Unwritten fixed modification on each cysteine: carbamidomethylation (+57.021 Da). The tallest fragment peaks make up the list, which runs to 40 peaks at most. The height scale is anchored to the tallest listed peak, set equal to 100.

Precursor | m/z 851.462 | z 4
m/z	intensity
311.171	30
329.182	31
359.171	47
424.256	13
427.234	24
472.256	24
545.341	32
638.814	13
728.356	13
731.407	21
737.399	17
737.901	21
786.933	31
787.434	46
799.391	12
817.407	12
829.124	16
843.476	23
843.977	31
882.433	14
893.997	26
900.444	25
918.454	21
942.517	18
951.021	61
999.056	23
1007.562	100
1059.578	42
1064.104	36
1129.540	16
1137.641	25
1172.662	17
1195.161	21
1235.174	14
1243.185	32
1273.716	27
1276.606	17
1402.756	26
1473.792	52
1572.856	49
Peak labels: y4 (545.341); y6 (731.407); y9 (1059.578); y10 (1172.662); y11 (1273.716); y12 (1402.756); y13 (1473.792); y13 2+ (737.399); y14 (1572.856); y14 2+ (786.933); y15 2+ (843.476); y16 2+ (893.997); y17 2+ (951.021); y18 2+ (1007.562); y19 2+ (1064.104); y20 2+ (1137.641); y22 2+ (1243.185); y22 3+ (829.124); b9 (817.407); b10 (918.454); b12 (1129.540); b13 (1276.606); y18-NH3 2+ (999.056); b8-H2O (728.356); b9-H2O (799.391); b10-H2O (900.444); int(QSI-H2O) (311.171); int(QSI) (329.182); int(PNF) (359.171); int(PNFI) (472.256); y13 2+ 13C (737.901); y14 2+ 13C (787.434); y15 2+ 13C (843.977)
Possible identities:
1) SVGSSQSIATPNFIINTIVAETLSQIADRLEK - 0.99
Chemical formula: C148H248N40O51; Share of listed intensity explained: 90%; Cleavages seen: 16 of 31; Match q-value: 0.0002; Measured neutral mass: 3401.819 Da; Residues the ladder does not order: S1-A9, P11-N12, S24-I26, A27-D28, R29-K32

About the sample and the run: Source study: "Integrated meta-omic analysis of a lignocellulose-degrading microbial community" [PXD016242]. Recorded for this sample: organism: SEM1b microbial consortium (Ruminiclostridium thermocellum, Coprothermobacter proteolyticus, Methanothermobacter thermautotrophicus and others); material: cells from culture; medium: spruce cellulose medium; time: 23 h. Peptides were generated by digestion with trypsin. The instrument was Q Exactive, and the fragmentation method was HCD.